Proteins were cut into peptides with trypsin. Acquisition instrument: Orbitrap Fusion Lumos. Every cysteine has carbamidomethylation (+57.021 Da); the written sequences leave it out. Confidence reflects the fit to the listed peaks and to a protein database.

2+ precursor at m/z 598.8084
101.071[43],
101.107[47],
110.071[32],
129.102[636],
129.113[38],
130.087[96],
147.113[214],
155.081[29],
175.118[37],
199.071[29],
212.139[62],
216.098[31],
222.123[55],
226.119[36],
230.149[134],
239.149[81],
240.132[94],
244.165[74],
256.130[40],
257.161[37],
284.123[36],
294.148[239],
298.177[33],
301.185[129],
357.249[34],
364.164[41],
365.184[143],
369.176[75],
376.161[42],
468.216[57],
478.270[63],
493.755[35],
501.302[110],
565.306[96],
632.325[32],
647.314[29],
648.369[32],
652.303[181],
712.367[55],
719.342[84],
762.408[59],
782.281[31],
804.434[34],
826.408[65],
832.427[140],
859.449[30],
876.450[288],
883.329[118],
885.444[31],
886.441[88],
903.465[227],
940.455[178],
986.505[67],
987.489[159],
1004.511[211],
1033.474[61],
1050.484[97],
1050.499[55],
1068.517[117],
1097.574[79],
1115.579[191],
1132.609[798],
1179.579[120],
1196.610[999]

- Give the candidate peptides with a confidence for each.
    KQNNFSLAM[Oxidation]K | very high, 99%

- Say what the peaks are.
  147.113  y1
294.148  y2
365.184  y3
478.270  y4
565.306  y5
712.367  y6
826.408  y7
940.455  y8
1068.517  y9
257.161  b2
632.325  b5
719.342  b6
832.427  b7
903.465  b8
1050.499  b9
129.102  y1-H2O
130.087  y1-NH3
230.149  y2-CH4SO
301.185  y3-CH4SO
501.302  y5-CH4SO
648.369  y6-CH4SO
762.408  y7-CH4SO
876.450  y8-CH4SO
1004.511  y9-CH4SO
239.149  b2-H2O
240.132  b2-NH3
468.216  b4-NH3
885.444  b8-H2O
886.441  b8-NH3
986.505  b9-CH4SO
1033.474  b9-NH3
101.107  a1
804.434  a7
1196.610  parent
376.161  internal-NNF
101.071  imm(Q)

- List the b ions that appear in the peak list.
  b2, b5, b6, b7, b8 and b9.

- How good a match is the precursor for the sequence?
  The calculated m/z comes out at 598.8082, for an error of +0.3 ppm.

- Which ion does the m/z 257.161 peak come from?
  The peak at m/z 257.161 belongs to b2, i.e. the first 2 residues (KQ), charge 1+.